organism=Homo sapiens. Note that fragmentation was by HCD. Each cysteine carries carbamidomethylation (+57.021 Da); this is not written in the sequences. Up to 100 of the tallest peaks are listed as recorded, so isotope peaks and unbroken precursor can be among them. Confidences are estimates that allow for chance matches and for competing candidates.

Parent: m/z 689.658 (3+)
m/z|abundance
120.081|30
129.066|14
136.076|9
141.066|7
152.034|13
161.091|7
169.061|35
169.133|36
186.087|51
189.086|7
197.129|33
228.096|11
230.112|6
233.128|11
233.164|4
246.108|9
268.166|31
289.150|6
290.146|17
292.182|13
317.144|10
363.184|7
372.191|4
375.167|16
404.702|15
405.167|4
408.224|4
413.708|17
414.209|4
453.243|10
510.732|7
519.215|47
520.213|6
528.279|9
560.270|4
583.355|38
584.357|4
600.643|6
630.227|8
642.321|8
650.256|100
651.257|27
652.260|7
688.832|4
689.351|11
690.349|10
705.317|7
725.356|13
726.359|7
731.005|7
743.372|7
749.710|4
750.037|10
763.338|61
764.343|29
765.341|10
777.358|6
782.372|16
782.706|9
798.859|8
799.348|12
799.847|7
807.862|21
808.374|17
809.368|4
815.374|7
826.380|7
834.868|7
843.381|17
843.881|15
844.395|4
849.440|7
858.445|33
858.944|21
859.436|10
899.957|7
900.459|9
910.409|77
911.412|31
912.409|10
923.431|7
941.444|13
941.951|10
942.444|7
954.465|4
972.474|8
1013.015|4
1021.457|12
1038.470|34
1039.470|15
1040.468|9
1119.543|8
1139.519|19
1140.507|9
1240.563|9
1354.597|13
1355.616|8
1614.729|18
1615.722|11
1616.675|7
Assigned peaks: y2 +RD 290.146; y3 +D 405.167; y4 +N 519.215; y5 +M 650.256; y6 +L 763.338; y7 +F 910.409; y8 +Q 1038.470; y9 +T 1139.519; y10 +T 1240.563; y11 +N 1354.597; y13 +PY 1614.729; y13(2+) 807.862; y14(2+) +A 843.381; y16(2+) +PV 941.444; b2 +GQ 186.087; b5 +PVA 453.243; y8-18(2+) 510.732; y13-18(2+) 798.859; y13-17(2+) 799.348; y14-17(2+) 834.868; b2-17 169.061; int PV-28 169.133; int PV 197.129; int TQ 230.112; int PVA 268.166; int NTT 317.144; int PYN 375.167; int PVAPY 528.279; int PVAPYN 642.321; int PYNTTQ 705.317; Imm-F 120.081; Imm-Y 136.076; y5 13C 651.257; y5 13C2 652.260; y6 13C 764.343; y6 13C2 765.341; y13-17(2+) 13C 799.847; y14(2+) 13C 843.881; y7 13C 911.412; y7 13C2 912.409; y16(2+) 13C 941.951; y8 13C 1039.470; y8 13C2 1040.468; y13 13C 1615.722
Leading candidate: GQPVAPYNTTQFLMNDRD
How sure: confident, 99%
Not ruled out: nothing close
Mods: none
Calculated monoisotopic mass: 2065.9527 Da
Protein match: Protein HEXIM2 (HEXIM2, Q96MH2)
Protein positions: 135-152
Precursor neutral mass: 2065.952 Da